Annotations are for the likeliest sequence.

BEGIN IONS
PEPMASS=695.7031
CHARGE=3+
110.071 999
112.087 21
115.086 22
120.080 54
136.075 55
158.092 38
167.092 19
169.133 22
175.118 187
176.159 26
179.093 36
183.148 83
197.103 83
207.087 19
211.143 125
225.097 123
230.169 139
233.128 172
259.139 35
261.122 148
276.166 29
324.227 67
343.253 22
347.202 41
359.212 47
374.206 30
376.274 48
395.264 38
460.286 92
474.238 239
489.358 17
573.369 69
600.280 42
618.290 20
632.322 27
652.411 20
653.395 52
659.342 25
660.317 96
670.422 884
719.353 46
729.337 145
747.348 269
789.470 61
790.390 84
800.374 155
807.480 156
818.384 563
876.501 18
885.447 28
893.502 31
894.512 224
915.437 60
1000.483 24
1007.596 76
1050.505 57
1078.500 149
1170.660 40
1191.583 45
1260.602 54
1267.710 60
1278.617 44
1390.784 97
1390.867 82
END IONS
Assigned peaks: 175.118 = y1 | 276.166 = y2 | 347.202 = y3 | 460.286 = y4 | 573.369 = y5 | 670.422 = y6 | 807.480 = y7 | 894.512 = y8 | 1007.596 = y9 | 1170.660 = y10 | 1267.710 = y11 | 359.212 = b1 | 474.238 = b2 | 660.317 = b3 | 747.348 = b4 | 818.384 = b5 | 915.437 = b6 | 1078.500 = b7 | 1191.583 = b8 | 1278.617 = b9 | 158.092 = y1-NH3 | 259.139 = y2-NH3 | 652.411 = y6-H2O | 653.395 = y6-NH3 | 789.470 = y7-H2O | 876.501 = y8-H2O | 729.337 = b4-H2O | 800.374 = b5-H2O | 1260.602 = b9-H2O | 632.322 = a3 | 719.353 = a4 | 790.390 = a5 | 1050.505 = a7 | 183.148 = internal PL-CO | 197.103 = internal SH-CO | 207.087 = internal SH-H2O | 211.143 = internal PL | 225.097 = internal SH | 233.128 = internal PY-CO | 261.122 = internal PY | 324.227 = internal PLL | 374.206 = internal PYL | 395.264 = internal PLLA | 110.071 = immonium H | 112.087 = immonium R-NH3 | 136.075 = immonium Y | 230.169 = intact tag
Sequence: [TMT6plex]-EDWSAPYLSHPLLATR
Estimated confidence: firm, 99%
Alternatives: -
Elemental formula: C93[13C]4H146N23[15N]O27; Precursor error: -0.9 ppm; Matched intensity: 91%; Cleavages seen: 15 of 15; Measured neutral mass: 2084.087 Da

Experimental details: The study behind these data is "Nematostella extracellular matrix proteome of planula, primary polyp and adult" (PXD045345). This one is from Nematostella vectensis. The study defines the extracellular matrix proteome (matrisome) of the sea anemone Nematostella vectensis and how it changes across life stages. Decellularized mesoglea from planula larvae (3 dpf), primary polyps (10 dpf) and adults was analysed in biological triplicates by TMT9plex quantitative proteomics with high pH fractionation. Sample conditions: material: decellularized mesoglea (extracellular matrix). The enzyme used for digestion was trypsin. Note that the instrument was Q Exactive.